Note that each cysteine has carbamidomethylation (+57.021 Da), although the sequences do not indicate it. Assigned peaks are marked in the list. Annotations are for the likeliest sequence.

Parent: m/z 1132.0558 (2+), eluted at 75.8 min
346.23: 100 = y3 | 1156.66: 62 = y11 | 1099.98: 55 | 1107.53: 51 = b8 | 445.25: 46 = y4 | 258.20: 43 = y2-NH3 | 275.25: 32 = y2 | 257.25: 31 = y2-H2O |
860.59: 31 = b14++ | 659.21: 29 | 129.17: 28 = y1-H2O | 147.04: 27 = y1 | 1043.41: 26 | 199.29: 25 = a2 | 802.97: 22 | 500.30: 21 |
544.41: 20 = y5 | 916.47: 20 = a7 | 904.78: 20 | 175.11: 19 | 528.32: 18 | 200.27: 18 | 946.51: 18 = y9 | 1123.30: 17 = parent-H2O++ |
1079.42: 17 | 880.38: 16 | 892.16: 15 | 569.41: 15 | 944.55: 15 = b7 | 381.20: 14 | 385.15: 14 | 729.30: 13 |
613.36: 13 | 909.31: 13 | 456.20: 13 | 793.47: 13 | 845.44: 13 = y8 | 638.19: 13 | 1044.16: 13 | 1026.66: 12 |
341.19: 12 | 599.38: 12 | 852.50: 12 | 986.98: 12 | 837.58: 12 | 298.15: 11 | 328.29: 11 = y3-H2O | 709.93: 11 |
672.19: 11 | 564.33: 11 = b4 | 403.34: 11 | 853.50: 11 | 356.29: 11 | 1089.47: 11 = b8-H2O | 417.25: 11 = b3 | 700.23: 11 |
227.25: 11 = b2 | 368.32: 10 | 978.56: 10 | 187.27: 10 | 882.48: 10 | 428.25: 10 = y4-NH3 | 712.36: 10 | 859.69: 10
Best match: LLW[Trp->Kynurenin]M[Oxidation]QDHYPLTADDVVAQK (90%)
Mods: oxidation to kynurenine on W3 and oxidation on M4; Formula: C101H155N25O32S; Theoretical neutral mass: 2262.0991 Da; Share of listed intensity explained: 51%; Cleavages seen: 12 of 18; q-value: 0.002; Neutral mass: 2262.097 Da

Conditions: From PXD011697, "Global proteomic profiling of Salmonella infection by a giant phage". Experimental condition: organism: Salmonella enterica serovar Typhimurium; material: cells; medium: M9CA medium with glucose. The proteins had been digested by trypsin. Acquisition instrument: Orbitrap Fusion Lumos. Fragment m/z values are accurate only to about 0.5.